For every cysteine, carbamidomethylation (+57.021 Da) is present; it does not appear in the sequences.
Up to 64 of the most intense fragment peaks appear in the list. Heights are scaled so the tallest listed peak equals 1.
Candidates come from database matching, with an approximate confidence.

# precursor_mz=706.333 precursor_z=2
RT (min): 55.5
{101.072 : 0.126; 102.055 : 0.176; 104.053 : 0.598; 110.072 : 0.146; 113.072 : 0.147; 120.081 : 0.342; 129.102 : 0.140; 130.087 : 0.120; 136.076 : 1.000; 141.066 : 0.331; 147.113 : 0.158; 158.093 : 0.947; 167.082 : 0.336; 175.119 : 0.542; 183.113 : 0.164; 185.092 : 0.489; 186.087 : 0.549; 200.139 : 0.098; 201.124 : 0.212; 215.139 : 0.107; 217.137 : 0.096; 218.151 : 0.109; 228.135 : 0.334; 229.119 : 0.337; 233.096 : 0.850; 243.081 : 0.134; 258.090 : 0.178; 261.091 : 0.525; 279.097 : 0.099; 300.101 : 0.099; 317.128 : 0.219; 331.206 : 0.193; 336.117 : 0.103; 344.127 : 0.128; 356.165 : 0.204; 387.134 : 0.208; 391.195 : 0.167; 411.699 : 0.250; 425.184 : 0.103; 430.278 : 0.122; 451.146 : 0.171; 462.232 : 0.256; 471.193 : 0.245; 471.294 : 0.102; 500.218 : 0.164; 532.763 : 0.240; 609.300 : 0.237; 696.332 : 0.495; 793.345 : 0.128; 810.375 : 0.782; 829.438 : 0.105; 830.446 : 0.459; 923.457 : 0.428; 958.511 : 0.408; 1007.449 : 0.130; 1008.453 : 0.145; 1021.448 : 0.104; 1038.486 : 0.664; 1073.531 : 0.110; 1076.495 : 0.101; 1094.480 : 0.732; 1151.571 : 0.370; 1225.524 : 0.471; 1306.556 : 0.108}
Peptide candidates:
- EMLDLNSFASER: secure, 99%
Modified residues: none; Elemental formula: C59H94N16O22S; Theoretical neutral mass: 1410.6449 Da; Explained intensity: 49%; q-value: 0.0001; Stretches of unproven order: E1-M2, S10-E11
Explained peaks: 102.055 (a1) | 104.053 (imm(M)) | 120.081 (imm(F)) | 158.093 (y1-NH3) | 175.119 (y1) | 200.139 (int LN-CO) | 201.124 (int LD-CO) | 228.135 (int LN) | 229.119 (int LD) | 233.096 (a2) | 243.081 (b2-H2O) | 261.091 (b2) | 356.165 (b3-H2O) | 391.195 (y3) | 462.232 (y4) | 471.193 (b4-H2O) | 609.300 (y5) | 696.332 (y6) | 793.345 (y7-NH3) | 810.375 (y7) | 923.457 (y8) | 1038.486 (y9) | 1151.571 (y10)

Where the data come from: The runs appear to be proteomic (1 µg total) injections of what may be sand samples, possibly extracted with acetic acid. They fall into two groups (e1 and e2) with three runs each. Proteins were cut into peptides with trypsin. The fragmentation method was HCD.